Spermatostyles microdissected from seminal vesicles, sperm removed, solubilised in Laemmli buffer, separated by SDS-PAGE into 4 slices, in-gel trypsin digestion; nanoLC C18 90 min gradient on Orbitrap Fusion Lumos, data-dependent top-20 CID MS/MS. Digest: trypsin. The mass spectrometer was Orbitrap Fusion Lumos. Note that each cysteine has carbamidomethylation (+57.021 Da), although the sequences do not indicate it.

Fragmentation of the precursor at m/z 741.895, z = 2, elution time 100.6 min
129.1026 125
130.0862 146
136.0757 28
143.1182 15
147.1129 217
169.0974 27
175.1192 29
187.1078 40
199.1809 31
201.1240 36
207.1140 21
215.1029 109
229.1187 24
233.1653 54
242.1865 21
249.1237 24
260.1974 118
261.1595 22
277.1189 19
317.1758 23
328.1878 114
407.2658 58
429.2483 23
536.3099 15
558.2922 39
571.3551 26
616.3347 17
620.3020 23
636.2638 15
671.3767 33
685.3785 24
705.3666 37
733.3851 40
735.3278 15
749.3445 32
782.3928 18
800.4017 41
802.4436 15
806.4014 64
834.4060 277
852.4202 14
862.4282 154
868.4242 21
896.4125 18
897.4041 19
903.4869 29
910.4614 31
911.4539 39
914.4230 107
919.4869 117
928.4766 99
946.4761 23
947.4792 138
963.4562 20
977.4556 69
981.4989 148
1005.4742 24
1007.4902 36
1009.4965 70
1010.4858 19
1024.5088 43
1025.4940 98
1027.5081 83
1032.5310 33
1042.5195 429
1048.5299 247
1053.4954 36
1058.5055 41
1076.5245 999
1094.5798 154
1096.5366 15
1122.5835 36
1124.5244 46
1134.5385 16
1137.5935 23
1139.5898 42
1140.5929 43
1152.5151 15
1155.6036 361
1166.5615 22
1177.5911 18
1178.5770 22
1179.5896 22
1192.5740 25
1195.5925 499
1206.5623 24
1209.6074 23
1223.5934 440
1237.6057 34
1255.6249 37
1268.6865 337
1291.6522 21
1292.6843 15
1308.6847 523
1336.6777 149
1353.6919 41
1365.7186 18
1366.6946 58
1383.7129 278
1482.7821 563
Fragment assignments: 129.1026 [y1-H2O], 130.0862 [y1-NH3], 147.1129 [y1], 187.1078 [a2], 201.1240 [internal DL-CO], 215.1029 [b2], 229.1187 [internal DL], 233.1653 [internal FL-CO], 242.1865 [y2-H2O], 249.1237 [internal EF-CO], 260.1974 [y2], 261.1595 [internal FL], 277.1189 [internal EF], 328.1878 [b3], 407.2658 [y3], 536.3099 [y4], 733.3851 [precursor-NH3++], 806.4014 [a7], 834.4060 [b7], 910.4614 [y7-H2O], 911.4539 [y7-NH3], 919.4869 [a8], 928.4766 [y7], 947.4792 [b8], 1024.5088 [y8-H2O], 1025.4940 [y8-NH3], 1042.5195 [y8], 1048.5299 [a9], 1058.5055 [b9-H2O], 1076.5245 [b9], 1137.5935 [y9-H2O], 1155.6036 [y9], 1195.5925 [a10], 1206.5623 [b10-NH3], 1223.5934 [b10], 1268.6865 [y10], 1308.6847 [a11], 1336.6777 [b11], 1366.6946 [y11-NH3], 1383.7129 [y11], 1482.7821 [precursor]
Shortlist:
1. VDLLNQEIEFLK + a sodium ion in place of a proton (+21.982 Da) (site open) (prob. 90%)
Precursor neutral mass: 1481.775 Da